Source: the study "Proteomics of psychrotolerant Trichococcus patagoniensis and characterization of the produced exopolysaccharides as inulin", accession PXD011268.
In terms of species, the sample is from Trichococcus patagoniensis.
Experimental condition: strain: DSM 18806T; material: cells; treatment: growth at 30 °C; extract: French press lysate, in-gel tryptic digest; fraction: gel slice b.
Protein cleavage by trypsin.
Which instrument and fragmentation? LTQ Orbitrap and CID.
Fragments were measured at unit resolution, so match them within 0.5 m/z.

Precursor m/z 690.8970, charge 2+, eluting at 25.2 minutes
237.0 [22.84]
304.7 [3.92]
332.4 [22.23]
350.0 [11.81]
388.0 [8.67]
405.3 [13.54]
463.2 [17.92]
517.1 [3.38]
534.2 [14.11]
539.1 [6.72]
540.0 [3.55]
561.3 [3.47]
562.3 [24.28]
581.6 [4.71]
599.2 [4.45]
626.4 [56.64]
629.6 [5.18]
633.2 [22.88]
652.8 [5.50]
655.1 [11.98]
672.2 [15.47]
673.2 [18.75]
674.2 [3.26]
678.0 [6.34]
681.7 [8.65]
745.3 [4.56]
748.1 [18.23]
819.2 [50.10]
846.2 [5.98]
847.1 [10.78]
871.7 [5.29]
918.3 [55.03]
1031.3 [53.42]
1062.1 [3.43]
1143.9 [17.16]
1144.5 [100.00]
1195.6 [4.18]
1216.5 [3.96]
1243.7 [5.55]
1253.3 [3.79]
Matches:
- HVLLVADVNSSVK, 99%
Chemical formula: C61H105N17O19 | Theoretical neutral mass: 1379.7773 Da | Precursor mass error: +1.6 ppm | Matched intensity: 64% | Bond coverage: 6 of 12 | Protein's organism: Trichococcus patagoniensis | Order not fixed by the main ion series: A6-V8, N9-K13
Explained peaks:
1144.5	y11+
918.3	y9+
1031.3	y10+
819.2	y8+
562.3	b5+
633.2	y6+ or b6+
237.0	b2+
748.1	y7+ or b7+
463.2	b4+
534.2	y5+ or a5+
350.0	b3+
847.1	b8+
681.7	precursor-H2O++
1243.7	y12+
1216.5	b12-H2O+
517.1	y5-NH3+